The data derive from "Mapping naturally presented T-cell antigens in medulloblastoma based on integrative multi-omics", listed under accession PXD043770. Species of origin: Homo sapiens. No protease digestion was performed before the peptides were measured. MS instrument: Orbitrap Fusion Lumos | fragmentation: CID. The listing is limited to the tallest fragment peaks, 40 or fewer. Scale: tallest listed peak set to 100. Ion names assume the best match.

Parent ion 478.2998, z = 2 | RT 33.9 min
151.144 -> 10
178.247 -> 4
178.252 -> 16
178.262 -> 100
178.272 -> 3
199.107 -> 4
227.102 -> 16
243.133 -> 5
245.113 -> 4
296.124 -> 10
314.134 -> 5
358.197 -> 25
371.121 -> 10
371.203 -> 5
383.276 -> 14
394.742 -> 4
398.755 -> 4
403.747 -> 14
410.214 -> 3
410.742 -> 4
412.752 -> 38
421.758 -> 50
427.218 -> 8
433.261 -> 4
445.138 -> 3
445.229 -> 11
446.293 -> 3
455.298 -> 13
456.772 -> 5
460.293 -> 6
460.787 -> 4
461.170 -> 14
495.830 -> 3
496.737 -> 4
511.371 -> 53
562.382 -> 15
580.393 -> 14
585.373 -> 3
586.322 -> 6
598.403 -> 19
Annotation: y2-18 = 243.133 | int(SPE-18) = 296.124 | int(SPE) = 314.134 | y3 = 358.197 | int(RLI) = 383.276 | b7-18^2+ = 403.747 | b7^2+ = 412.752 | y4-18 = 427.218 | y4 = 445.229 | b4 = 511.371 | b5-18 = 580.393 | b5 = 598.403
Matches:
1. KRLISPEL	about even
2. RILKSPEI	less likely
The fragments do not clearly separate these candidates.